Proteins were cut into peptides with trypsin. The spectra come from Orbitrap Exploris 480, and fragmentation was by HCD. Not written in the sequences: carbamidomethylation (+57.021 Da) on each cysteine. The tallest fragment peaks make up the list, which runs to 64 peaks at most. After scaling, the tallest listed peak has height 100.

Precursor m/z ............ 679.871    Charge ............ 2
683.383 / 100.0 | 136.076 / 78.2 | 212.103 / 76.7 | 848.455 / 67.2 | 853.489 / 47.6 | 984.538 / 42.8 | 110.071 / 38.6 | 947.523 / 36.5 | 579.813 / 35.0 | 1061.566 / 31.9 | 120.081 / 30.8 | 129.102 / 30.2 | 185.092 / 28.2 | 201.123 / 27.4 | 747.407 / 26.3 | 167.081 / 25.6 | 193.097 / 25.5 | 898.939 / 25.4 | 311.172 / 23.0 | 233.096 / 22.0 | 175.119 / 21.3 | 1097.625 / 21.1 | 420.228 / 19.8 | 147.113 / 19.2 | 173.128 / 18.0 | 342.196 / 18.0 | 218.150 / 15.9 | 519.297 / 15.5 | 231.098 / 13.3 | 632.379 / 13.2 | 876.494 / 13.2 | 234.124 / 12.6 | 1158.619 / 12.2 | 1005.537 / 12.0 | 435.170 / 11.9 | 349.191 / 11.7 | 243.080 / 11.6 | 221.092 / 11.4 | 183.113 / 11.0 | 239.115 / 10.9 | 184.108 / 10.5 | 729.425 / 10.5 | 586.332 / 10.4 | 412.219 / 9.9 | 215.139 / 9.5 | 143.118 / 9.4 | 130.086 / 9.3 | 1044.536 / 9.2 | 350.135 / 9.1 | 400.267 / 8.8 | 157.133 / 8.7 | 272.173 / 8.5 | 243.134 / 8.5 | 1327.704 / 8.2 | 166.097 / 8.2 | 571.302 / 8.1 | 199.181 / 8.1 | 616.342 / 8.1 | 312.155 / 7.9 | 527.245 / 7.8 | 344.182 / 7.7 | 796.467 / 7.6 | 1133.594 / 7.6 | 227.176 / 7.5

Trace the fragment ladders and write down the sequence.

From precursor m/z 679.871 and charge 2+, the neutral mass comes to 1357.727 Da.

y series read C-terminus first; origin at water plus a proton (19.018):
y1 147.113: +128.095 = K
y2 218.150: +71.037 = A
y3 349.191: +131.041 = M
y4 420.228: +71.037 = A
y5 519.297: +99.069 = V
y6 632.379: +113.082 = L/I
y7 747.407: +115.028 = D
y8 848.455: +101.048 = T
y9 947.523: +99.068 = V
y10 1061.566: +114.043 = N
y11 1158.619: +97.053 = P
From the last y ion up to MH+: 200.12 = a mass that would fit L/I + S, or T + V

Starting from a proton (1.007), the b series reads from the N-terminus:
b2 201.123: +200.116 = a mass that would fit L/I + S, or T + V
b4 412.219: +211.096 = a mass that would fit N + P

Together the steps give (200.116 Da)PNVTDLVAMAK, with each open stretch written as its mass. L stands for leucine or isoleucine, which have the same mass.

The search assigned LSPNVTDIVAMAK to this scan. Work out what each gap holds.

200.116 Da is LS, whose residues add up to 200.116.
Calculated mass 1357.728 Da; observed 1357.727 Da.

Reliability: secure
Peak assignments:
ion	m/z
y1-H2O	129.102
y1-NH3	130.086
y1	147.113
a2	173.128
b2-H2O	183.113
b2	201.123
y2	218.150
PNV internal	311.172
y3	349.191
b4	412.219
y4	420.228
y5	519.297
PNVTD internal	527.245
y11-NH3^2	571.302
y11^2	579.813
y6	632.379
y7	747.407
y8	848.455
y9	947.523
y10-NH3	1044.536
y10	1061.566
y11	1158.619